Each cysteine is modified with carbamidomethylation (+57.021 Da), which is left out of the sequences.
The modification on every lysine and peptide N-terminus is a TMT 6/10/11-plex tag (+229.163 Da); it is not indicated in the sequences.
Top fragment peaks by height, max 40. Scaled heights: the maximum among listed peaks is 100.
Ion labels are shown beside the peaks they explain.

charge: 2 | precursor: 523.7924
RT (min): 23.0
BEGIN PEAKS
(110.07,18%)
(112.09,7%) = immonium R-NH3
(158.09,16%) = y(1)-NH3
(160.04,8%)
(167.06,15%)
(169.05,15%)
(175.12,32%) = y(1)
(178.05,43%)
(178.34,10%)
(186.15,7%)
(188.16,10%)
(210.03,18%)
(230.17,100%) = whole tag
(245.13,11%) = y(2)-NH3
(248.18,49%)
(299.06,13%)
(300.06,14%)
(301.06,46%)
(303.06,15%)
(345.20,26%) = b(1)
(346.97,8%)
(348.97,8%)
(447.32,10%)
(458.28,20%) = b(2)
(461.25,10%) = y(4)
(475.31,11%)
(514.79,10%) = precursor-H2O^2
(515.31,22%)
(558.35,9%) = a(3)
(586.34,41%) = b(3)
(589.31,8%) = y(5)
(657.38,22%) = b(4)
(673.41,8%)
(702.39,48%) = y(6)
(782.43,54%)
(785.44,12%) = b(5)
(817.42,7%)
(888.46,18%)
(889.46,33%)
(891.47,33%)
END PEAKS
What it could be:
- DLQAQSR (0.99)
Modifications: only the fixed ones
Formula: C40[13C]4H76N13[15N]O15
Calculated monoisotopic mass: 1045.5719 Da
Precursor error: -1.6 ppm
Bond coverage: 6 of 6
Protein: Plexin-B1 (PLXNB1, O43157)
Observed mass: 1045.570 Da
Residues whose order the peaks leave open: none

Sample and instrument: The study covers Homo sapiens and Rattus norvegicus. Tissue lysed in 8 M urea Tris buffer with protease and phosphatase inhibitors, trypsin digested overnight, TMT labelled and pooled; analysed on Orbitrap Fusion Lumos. Proteolytic enzyme: trypsin. Measured on Orbitrap Fusion Lumos (HCD).